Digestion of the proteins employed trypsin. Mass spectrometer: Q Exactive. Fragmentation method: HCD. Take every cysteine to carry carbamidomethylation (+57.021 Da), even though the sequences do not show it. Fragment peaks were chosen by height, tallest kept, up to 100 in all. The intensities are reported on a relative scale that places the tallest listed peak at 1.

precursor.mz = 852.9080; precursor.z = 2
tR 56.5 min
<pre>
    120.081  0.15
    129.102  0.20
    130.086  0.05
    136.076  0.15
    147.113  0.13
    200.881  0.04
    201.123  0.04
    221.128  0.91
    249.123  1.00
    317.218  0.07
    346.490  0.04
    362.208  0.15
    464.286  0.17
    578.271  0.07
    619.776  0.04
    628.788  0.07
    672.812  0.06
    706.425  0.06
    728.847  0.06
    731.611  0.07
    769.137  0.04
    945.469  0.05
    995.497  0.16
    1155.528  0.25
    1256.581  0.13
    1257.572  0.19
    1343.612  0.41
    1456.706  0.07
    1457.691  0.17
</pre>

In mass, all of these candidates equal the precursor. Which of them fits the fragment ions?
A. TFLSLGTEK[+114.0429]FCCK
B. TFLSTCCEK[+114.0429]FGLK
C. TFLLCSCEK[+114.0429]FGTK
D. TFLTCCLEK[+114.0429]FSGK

B, i.e. TFLSTCCEK[+114.0429]FGLK. Ion matches (b and y): 8 for A, 14 for B, 6 for C and 6 for D.

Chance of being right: 99%
Assignments: 120.081 is imm. F | 129.102 is y1-H2O | 130.086 is y1-NH3 | 147.113 is y1 | 201.123 is LS internal | 221.128 is a2 | 249.123 is b2 | 317.218 is y3 | 362.208 is b3 | 464.286 is y4 | 578.271 is y8^2 | 628.788 is y9^2 | 706.425 is y5 | 728.847 is y11^2 | 995.497 is y7 | 1155.528 is y8 | 1256.581 is y9 | 1343.612 is y10 | 1456.706 is y11